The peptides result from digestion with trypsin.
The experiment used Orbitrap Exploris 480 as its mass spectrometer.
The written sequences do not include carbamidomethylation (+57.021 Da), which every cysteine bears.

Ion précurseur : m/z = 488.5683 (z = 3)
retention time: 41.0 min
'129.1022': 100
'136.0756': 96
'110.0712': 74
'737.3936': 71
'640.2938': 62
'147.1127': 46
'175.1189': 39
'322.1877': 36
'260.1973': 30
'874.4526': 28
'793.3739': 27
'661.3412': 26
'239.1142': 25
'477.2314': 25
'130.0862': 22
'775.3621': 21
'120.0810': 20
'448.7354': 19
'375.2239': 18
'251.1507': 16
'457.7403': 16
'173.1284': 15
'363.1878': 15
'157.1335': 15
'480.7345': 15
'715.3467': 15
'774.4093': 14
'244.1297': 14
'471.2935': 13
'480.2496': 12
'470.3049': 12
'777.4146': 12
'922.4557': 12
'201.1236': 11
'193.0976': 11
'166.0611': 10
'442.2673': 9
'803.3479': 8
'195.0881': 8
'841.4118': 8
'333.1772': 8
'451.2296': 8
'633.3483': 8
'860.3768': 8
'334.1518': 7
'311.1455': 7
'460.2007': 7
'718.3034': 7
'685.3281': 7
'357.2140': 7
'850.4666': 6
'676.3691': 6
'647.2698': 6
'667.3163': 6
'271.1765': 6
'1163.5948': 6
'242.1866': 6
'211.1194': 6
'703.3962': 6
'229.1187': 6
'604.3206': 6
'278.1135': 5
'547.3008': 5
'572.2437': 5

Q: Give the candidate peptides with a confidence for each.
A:
1) IHAPAGGGYYNSEK: 0.99

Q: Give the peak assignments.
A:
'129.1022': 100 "y1-H2O"
'136.0756': 96 "imm(Y)"
'110.0712': 74 "imm(H)"
'737.3936': 71 "unassigned"
'640.2938': 62 "y5"
'147.1127': 46 "y1"
'175.1189': 39 "unassigned"
'322.1877': 36 "b3"
'260.1973': 30 "unassigned"
'874.4526': 28 "unassigned"
'793.3739': 27 "unassigned"
'661.3412': 26 "b8"
'239.1142': 25 "unassigned"
'477.2314': 25 "y4"
'130.0862': 22 "y1-NH3"
'775.3621': 21 "unassigned"
'120.0810': 20 "unassigned"
'448.7354': 19 "unassigned"
'375.2239': 18 "unassigned"
'251.1507': 16 "b2"
'457.7403': 16 "unassigned"
'173.1284': 15 "unassigned"
'363.1878': 15 "y3"
'157.1335': 15 "unassigned"
'480.7345': 15 "unassigned"
'715.3467': 15 "unassigned"
'774.4093': 14 "unassigned"
'244.1297': 14 "unassigned"
'471.2935': 13 "unassigned"
'480.2496': 12 "unassigned"
'470.3049': 12 "unassigned"
'777.4146': 12 "unassigned"
'922.4557': 12 "unassigned"
'201.1236': 11 "unassigned"
'193.0976': 11 "unassigned"
'166.0611': 10 "unassigned"
'442.2673': 9 "unassigned"
'803.3479': 8 "unassigned"
'195.0881': 8 "unassigned"
'841.4118': 8 "unassigned"
'333.1772': 8 "unassigned"
'451.2296': 8 "unassigned"
'633.3483': 8 "a8"
'860.3768': 8 "y7"
'334.1518': 7 "unassigned"
'311.1455': 7 "unassigned"
'460.2007': 7 "y4-NH3"
'718.3034': 7 "unassigned"
'685.3281': 7 "unassigned"
'357.2140': 7 "unassigned"
'850.4666': 6 "unassigned"
'676.3691': 6 "unassigned"
'647.2698': 6 "unassigned"
'667.3163': 6 "unassigned"
'271.1765': 6 "unassigned"
'1163.5948': 6 "unassigned"
'242.1866': 6 "unassigned"
'211.1194': 6 "unassigned"
'703.3962': 6 "unassigned"
'229.1187': 6 "unassigned"
'604.3206': 6 "b7"
'278.1135': 5 "internal GGY"
'547.3008': 5 "b6"
'572.2437': 5 "unassigned"